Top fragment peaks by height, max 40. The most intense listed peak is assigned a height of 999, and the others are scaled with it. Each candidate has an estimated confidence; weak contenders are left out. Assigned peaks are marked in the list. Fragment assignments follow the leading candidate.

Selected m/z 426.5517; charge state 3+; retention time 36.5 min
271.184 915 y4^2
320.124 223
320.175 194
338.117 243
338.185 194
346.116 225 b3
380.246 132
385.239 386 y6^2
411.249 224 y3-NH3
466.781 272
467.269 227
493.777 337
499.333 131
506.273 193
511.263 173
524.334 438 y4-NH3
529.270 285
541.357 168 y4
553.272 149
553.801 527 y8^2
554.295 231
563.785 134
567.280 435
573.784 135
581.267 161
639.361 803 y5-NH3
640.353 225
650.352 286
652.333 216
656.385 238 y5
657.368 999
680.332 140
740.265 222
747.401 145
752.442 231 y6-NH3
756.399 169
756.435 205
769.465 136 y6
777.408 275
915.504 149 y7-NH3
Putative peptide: GNC[+71.0371]YLDIRPR
Estimated confidence: 0.99
Chemical formula: C54H88N18O16S; Theoretical neutral mass: 1276.6346 Da; Mass error: -1.1 ppm; Explained intensity: 40%; Cleavages seen: 5 of 9; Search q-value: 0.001; From protein: Fibrillin-1 (FBN1, P35555); Position in protein: 1532-1541; Protein's organism: Homo sapiens; Measured neutral mass: 1276.633 Da; Order taken from the database: G1-N2, I7-R10

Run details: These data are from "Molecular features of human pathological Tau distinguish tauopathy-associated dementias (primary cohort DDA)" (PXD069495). In terms of species, the sample is from Homo sapiens. Recorded for this sample: material: cerebral cortex; clinical group: Alzheimer disease; extract: sarkosyl-insoluble fraction. Peptides were produced with trypsin as the protease. Spectrometer: timsTOF Pro.